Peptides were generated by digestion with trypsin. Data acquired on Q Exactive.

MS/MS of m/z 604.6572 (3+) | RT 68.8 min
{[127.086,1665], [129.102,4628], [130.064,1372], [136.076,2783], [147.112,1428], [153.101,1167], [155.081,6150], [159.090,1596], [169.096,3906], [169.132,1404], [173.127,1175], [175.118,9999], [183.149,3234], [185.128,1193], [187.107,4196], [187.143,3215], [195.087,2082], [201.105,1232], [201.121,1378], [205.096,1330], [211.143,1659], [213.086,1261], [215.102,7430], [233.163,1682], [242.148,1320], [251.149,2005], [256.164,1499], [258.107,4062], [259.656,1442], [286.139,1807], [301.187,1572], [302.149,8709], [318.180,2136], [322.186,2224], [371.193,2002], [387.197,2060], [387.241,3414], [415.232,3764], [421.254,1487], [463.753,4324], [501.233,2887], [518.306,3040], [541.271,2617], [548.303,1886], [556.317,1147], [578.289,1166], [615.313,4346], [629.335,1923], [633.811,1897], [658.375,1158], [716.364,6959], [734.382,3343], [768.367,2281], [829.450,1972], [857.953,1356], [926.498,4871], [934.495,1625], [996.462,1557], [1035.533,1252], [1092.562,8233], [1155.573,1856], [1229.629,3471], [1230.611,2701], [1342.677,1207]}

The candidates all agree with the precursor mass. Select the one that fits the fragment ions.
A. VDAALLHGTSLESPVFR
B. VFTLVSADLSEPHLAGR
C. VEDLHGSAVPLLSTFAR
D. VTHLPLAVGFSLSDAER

The answer is A.

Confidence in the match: 0.99
Annotated peaks: 175.118 is y1, 1092.562 is y10, 215.102 is b2, 716.364 is y6-H2O, 615.313 is y11^2+, 187.107 is a2, 258.107 is int DAA, 415.232 is y7-H2O^2+, 1229.629 is y11, 734.382 is y6, 518.306 is y4, 322.186 is y2, 371.193 is int DAAL, 829.450 is y7-H2O, 286.139 is b3, 934.495 is y8, 256.164 is int AAL, 421.254 is y3, 259.656 is y4^2+, 1035.533 is y9